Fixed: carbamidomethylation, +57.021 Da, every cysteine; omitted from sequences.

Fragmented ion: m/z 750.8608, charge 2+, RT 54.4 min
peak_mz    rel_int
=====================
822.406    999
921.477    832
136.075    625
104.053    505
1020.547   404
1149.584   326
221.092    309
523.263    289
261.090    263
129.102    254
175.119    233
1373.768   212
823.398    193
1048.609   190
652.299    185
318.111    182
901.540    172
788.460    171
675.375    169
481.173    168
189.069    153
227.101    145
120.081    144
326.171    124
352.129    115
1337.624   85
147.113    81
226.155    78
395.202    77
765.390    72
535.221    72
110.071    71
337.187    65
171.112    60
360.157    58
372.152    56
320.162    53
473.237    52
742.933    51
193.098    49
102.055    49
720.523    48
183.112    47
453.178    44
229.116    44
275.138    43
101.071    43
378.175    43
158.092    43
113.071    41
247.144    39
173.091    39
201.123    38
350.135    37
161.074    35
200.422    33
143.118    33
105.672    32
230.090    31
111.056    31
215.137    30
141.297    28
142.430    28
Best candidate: YGMEVVGIEQGYR
Certainty: 99%
Alternatives: n/a
Molecular formula: C66H101N17O21S; Calculated mass: 1499.7079 Da; Precursor mass error: -0.5 ppm; Source protein: ATP-dependent 6-phosphofructokinase (pfkA, A0AA87NP06); Precursor neutral mass: 1499.707 Da; Order not fixed by the main ion series: Y1-G2, G11-Y12
Fragment assignments:
y1	175.119
y3	395.202
y4	523.263
y5	652.299
y6	765.390
y7	822.406
y8	921.477
y9	1020.547
y10	1149.584
b2	221.092
b3	352.129
b4	481.173
y1-NH3	158.092
y3-NH3	378.175
a2	193.098
a4	453.178
GI-CO internal	143.118
GM-CO internal	161.074
GI internal	171.112
GM internal	189.069
EV-CO internal	201.123
EV internal	229.116
ME internal	261.090
GME internal	318.111
MEV internal	360.157
immonium Q	101.071
immonium E	102.055
immonium M	104.053
immonium Y	136.075
Probable second peptide in the scan: KPEVFLIGATTIGR, 2+, precursor 751.44. Ions: b2 226.155, y7 675.375, y8 788.460, y9 901.540, y10 1048.609, y13 1373.768

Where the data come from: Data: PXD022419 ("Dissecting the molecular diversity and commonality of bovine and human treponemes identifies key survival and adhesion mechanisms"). Sample details: material: cell pellet. Enzymatic digestion was performed using trypsin. Measured on Q Exactive.